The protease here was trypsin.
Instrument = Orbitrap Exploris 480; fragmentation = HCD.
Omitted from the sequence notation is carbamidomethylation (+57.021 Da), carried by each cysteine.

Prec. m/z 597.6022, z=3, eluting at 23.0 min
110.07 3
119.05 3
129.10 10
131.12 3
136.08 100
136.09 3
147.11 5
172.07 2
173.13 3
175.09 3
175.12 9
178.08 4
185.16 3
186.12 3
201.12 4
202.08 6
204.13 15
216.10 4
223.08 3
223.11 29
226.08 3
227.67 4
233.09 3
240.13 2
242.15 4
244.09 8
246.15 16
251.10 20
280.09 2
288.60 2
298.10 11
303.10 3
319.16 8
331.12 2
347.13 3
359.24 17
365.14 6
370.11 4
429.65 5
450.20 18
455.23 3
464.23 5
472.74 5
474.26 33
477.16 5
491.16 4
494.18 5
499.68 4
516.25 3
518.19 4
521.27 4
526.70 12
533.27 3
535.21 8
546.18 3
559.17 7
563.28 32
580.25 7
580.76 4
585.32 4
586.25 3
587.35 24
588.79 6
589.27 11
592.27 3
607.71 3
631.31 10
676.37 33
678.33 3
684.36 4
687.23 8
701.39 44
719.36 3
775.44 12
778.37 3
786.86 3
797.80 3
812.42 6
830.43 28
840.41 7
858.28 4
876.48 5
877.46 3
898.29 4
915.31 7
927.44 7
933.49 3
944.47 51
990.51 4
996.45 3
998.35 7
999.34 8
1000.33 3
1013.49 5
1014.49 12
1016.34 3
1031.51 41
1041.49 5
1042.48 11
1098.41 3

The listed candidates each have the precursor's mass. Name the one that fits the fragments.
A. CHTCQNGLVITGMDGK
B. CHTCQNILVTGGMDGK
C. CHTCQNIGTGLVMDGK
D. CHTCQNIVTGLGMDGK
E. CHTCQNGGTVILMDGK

E
Matching the b and y ions to the spectrum gives 12 for A, 10 for B, 10 for C, 12 for D and 16 for E.

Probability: 99%
Interpreted peaks: 110.07 = imm H | 129.10 = y1-18 | 147.11 = y1 | 186.12 = y2-18 | 204.13 = y2 | 216.10 = GGT internal | 280.09 = b4^2 | 298.10 = b2 | 319.16 = y3 | 429.65 = b7^2 | 450.20 = y4 | 499.68 = b9-18^2 | 559.17 = b4 | 563.28 = y5 | 676.37 = y6 | 687.23 = b5 | 775.44 = y7 | 858.28 = b7 | 876.48 = y8 | 898.29 = b8-17 | 915.31 = b8 | 933.49 = y9 | 990.51 = y10 | 998.35 = b9-18 | 999.34 = b9-17 | 1016.34 = b9 | 1098.41 = b10-17
Looks chimeric with: YSNENLDLAR (2+, m/z 597.79): 175.12 = y1 | 246.15 = y2 | 251.10 = b2 | 359.24 = y3 | 365.14 = b3 | 474.26 = y4 | 494.18 = b4 | 587.35 = y5 | 701.39 = y6 | 830.43 = y7 | 944.47 = y8 | 1031.51 = y9